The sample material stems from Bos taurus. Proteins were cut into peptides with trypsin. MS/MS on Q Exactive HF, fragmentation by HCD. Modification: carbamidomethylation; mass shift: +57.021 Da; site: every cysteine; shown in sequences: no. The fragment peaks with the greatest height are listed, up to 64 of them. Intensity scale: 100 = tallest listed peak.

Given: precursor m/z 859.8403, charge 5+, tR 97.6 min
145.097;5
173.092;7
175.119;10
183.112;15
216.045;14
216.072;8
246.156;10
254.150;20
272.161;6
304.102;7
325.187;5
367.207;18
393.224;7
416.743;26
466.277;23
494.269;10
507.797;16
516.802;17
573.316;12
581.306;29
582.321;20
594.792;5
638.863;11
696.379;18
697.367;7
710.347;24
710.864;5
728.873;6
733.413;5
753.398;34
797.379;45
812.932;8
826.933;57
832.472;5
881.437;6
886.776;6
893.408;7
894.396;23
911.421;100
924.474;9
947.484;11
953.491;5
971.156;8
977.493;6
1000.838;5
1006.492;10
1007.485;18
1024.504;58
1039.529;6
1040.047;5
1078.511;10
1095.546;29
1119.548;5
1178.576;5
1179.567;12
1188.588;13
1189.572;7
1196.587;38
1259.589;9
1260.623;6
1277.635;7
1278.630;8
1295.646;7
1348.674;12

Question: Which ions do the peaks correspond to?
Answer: y1 +R at 175.119, y2 +A at 246.156, y3 +F at 393.224, y4 +T at 494.269, y5 +S at 581.306, y6 +E at 710.347, y7 +S at 797.379, y8 +N at 911.421, y9 +L at 1024.504, y10 +A at 1095.546, y11 +T at 1196.587, y12 +V at 1295.646, b7 at 733.413, b7 2+ at 367.207, b8 +V at 832.472, b8 2+ at 416.743, b9 2+ +V at 466.277, b10 2+ +T at 516.802, b11 2+ +M at 582.321, b12 2+ +L at 638.863, b13 2+ +D at 696.379, b14 2+ +N at 753.398, b15 2+ +F at 826.933, b24 3+ at 886.776, b25 3+ +L at 924.474, b26 3+ +S at 953.491, b28 3+ +AA at 1000.838, y8-H2O at 893.408, y8-NH3 at 894.396, y9-H2O at 1006.492, y9-NH3 at 1007.485, y10-NH3 at 1078.511, y11-H2O at 1178.576, y11-NH3 at 1179.567, y12-H2O at 1277.635, y12-NH3 at 1278.630, y13-H2O at 1348.674, y14-NH3 2+ at 710.864, b10-H2O 2+ at 507.797, b11-H2O 2+ at 573.316, int(TA-CO) at 145.097, int(TA) at 173.092, int(LSA-H2O) at 254.150, int(LSA) at 272.161

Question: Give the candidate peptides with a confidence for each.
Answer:
- RAALPSHVVTMLDNFPTNLHPMSQLSAAVTALNSESTFAR, probability 99%

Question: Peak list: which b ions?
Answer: b7, b8, b9, b10, b11, b12, b13, b14, b15, b24, b25, b26 and b28.

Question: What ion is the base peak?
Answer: The peak at m/z 911.421 comes from y8, that is, the last 8 residues (NSESTFAR), charge 1+.

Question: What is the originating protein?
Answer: Citrate synthase, mitochondrial (CS, Q29RK1), residues 144 to 183.

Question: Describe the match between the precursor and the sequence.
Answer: That is an error of +0.6 ppm, since the calculated m/z is 859.8398.